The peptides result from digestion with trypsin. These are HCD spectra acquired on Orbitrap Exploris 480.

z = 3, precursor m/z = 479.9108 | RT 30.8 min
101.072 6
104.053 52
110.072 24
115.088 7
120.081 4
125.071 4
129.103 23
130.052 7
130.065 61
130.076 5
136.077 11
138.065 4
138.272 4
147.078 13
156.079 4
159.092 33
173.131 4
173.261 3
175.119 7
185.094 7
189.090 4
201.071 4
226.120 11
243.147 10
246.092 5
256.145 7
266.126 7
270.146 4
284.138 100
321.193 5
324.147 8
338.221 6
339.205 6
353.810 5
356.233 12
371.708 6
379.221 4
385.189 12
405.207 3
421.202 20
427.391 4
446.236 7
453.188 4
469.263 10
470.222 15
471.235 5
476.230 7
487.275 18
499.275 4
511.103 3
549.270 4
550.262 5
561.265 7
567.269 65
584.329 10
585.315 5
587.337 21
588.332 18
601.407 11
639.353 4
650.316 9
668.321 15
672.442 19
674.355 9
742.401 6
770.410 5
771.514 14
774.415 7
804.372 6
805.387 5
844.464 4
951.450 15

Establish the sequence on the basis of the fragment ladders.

The 3+ precursor ion, m/z 479.9108, has neutral mass 1436.711 Da.

For the y series, read from the C-terminus and start from water plus a proton (19.018):
y1 147.078: +128.060 = Q
y2 284.138: +137.060 = H
y3 470.222: +186.084 = W
y4 567.269: +97.047 = P
y5 668.321: +101.052 = T
y7 951.450: +283.129 = a gap consistent with P + W
From: last y ion; to: whole peptide (MH+); difference: 486.27 = an unresolved gap

b ions read from the N-terminal end; the starting point is a proton (1.007):
b2 246.092: +245.085 = a gap consistent with M + N
b4 487.275: +241.183 = a gap consistent with K + L/I
b5 584.329: +97.054 = P
b6 770.410: +186.081 = W

Partial sequence: (245.085 Da)(241.183 Da)PWTPWHQ.

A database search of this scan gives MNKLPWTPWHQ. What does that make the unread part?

245.085: MN, 245.083 by calculation
241.183: KL, 241.179 by calculation
Calculated mass 1436.702 Da; observed 1436.711 Da.

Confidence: firm
Assignments:
284.138  y(2)
567.269  y(4)
104.053  M immonium
159.092  W immonium
110.072  H immonium
421.202  int. PWH
487.275  b(4)
951.450  y(7)
470.222  y(3)
668.321  y(5)
147.078  y(1)
356.233  int. NKL
385.189  int. PWT
243.147  int. NK
584.329  b(5)
469.263  b(4)-H2O
650.316  y(5)-H2O
324.147  int. WH
130.052  y(1)-NH3
266.126  y(2)-H2O
476.230  y(7) 2+
101.072  Q immonium
246.092  b(2)
770.410  b(6)
805.387  int. PWTPWH
453.188  y(3)-NH3